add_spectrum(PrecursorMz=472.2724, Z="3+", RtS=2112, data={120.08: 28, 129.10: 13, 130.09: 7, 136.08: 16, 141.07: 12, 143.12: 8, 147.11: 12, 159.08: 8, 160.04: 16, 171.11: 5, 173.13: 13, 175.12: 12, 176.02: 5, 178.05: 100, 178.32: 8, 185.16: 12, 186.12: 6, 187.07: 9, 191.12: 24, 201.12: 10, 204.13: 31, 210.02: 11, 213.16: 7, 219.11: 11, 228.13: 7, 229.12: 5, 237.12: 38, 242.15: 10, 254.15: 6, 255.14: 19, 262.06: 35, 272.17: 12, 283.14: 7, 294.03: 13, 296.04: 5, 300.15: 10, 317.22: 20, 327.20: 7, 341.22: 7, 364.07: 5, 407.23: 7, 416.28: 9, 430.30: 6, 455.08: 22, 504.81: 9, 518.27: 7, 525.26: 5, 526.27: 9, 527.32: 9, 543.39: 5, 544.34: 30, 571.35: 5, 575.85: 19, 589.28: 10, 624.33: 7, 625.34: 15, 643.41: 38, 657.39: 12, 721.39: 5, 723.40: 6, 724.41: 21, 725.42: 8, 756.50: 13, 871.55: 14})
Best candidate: TYAAHGATVLLLGK
ID confidence: 99%
Modifications: none
Formula: C65H107N17O18
Calculated monoisotopic mass: 1413.7980 Da
Intensity explained: 24%
Cleavages seen: 9 of 13
Fragment assignments: y1-H2O 129.10; y1-NH3 130.09; Y immonium 136.08; y1 147.11; y2-H2O 186.12; y2 204.13; a2 237.12; y3 317.22; y4 430.30; y10++ 504.81; y5 543.39; y12++ 575.85; y13++ 657.39; y9 871.55

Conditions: Enzyme used for proteolysis: trypsin. The instrument in this experiment was LTQ Orbitrap Elite; ions were fragmented by HCD.